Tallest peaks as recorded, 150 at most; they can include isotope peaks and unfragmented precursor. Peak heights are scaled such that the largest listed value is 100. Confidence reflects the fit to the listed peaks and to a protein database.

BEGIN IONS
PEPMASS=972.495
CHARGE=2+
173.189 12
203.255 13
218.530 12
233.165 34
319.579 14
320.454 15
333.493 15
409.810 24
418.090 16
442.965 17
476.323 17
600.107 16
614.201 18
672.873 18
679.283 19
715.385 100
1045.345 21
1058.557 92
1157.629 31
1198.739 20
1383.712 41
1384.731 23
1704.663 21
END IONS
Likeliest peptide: FIADGGPEVETIALQNNR
Estimated probability: 60%
Could also be: none of these (confidence 40%)
Neutral mass: 1942.975 Da
Fragment annotation:
233.165  a2
715.385  y6
1058.557  y9
1157.629  y10
1383.712  y12

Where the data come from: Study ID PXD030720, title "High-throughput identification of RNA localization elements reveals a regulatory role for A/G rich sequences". The sample was taken from Mus musculus. Conditions of this sample: material: RNA pull-down eluate from differentiated neuronal cell lysate; extract: desthiobiotinylated RNA affinity purification. The digest was prepared with trypsin. The mass spectrometer used for acquisition was Q Exactive HF. Multiply charged fragments may be listed at their singly charged m/z, since the data were charge-deconvoluted.